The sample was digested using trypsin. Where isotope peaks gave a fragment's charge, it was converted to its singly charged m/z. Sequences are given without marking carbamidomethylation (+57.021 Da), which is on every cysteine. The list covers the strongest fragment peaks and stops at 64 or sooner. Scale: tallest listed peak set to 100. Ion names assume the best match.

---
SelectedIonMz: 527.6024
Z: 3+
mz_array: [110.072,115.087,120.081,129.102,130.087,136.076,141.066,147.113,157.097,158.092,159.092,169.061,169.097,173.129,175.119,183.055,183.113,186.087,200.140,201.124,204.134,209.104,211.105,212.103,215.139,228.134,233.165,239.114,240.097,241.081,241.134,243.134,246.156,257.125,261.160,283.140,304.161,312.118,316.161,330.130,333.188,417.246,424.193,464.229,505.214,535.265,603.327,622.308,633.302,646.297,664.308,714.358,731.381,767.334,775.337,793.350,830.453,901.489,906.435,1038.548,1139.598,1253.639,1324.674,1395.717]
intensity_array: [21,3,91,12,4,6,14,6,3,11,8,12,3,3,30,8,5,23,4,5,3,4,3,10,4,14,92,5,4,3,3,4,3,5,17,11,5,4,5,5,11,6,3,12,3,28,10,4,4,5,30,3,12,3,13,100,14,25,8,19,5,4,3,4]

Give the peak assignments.
y1 +R = 175.119, y2 +E = 304.161, y3 +L = 417.246, y4 +W = 603.327, y5 +Q = 731.381, y6 +V = 830.453, y7 +A = 901.489, y8 +H = 1038.548, y9 +T = 1139.598, y10 +N = 1253.639, y11 +A = 1324.674, y12 +A = 1395.717, b2 +AN = 186.087, b3 +A = 257.125, y5-NH3 = 714.358, b2-NH3 = 169.061, b3-H2O = 239.114, b3-NH3 = 240.097, b5-H2O = 424.193, a2 = 158.092, imm. H = 110.072, imm. W = 159.092

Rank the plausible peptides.
ANAANTHAVQWLER
How sure: 99%

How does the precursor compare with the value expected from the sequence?
The calculated value is m/z 527.6025, and the resulting error is -0.1 ppm.

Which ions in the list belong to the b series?
b2 and b3.

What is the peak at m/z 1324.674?
m/z 1324.674, ion y11, the last 11 residues (ANTHAVQWLER), charge 1+.

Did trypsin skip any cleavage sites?
No site was missed.